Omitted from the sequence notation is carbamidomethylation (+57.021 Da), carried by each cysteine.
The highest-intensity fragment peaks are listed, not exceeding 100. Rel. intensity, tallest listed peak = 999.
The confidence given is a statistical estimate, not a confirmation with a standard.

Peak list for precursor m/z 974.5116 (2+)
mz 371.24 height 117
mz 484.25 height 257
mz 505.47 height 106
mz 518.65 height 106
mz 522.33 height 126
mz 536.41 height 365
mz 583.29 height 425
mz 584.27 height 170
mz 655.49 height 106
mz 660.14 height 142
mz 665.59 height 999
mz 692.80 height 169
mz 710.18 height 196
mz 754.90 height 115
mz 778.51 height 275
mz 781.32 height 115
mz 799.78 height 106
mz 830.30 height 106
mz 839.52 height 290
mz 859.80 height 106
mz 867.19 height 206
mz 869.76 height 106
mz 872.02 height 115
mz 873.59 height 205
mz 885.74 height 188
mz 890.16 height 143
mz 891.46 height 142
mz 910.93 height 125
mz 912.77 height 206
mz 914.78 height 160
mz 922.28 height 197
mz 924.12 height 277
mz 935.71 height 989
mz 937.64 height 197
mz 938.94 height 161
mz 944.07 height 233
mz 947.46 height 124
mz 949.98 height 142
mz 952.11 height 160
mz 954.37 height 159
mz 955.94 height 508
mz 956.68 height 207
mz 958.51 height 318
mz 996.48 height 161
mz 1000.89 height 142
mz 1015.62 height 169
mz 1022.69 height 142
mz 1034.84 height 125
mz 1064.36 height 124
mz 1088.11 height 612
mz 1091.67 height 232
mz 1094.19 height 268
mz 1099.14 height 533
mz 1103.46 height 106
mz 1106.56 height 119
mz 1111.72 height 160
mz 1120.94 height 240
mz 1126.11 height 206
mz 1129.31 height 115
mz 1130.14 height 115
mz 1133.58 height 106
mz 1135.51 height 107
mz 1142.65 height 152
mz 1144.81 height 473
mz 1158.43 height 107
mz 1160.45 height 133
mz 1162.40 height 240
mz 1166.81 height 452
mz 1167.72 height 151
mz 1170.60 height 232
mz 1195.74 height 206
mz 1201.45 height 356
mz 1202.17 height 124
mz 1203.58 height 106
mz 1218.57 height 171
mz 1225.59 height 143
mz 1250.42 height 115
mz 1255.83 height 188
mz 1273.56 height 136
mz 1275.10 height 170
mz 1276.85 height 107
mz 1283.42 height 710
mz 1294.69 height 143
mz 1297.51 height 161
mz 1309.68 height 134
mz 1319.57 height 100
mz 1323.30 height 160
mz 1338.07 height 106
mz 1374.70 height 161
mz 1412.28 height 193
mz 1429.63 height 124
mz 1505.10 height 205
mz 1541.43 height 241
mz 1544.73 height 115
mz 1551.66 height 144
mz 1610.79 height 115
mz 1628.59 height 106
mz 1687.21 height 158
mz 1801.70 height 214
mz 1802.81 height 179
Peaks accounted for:
ion	m/z
y4+	536.41
y5+	665.59
y6+	778.51
y10+	1166.81
y11+	1294.69
b3+	371.24
b4+	484.25
b5+	583.29
b8+	839.52
b11+	1170.60
b12+	1283.42
b16+	1801.70
b5+ M+1	584.27
y10+ M+1	1167.72
b16+ M+1	1802.81
Candidate: (carb)-DVLLVAQGEMALEEFLK [90%]
Elemental formula: C87H142N20O28S; Calculated mass: 1947.0023 Da; Error: +3.2 ppm; Share of listed intensity explained: 24%; Bond coverage: 10 of 16; Organism: Homo sapiens; Residues the ladder does not order: D1-L3, E9-A11, E14-L16

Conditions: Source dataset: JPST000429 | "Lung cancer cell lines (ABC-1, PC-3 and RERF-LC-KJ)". Taxonomy: Homo sapiens. Conditions of this sample: strain: PC-3; material: cells; health: lung adenocarcinoma. Protease: trypsin. Data were collected with CID fragmentation on LTQ Orbitrap. Fragments were measured at unit resolution, so match them within 0.5 m/z.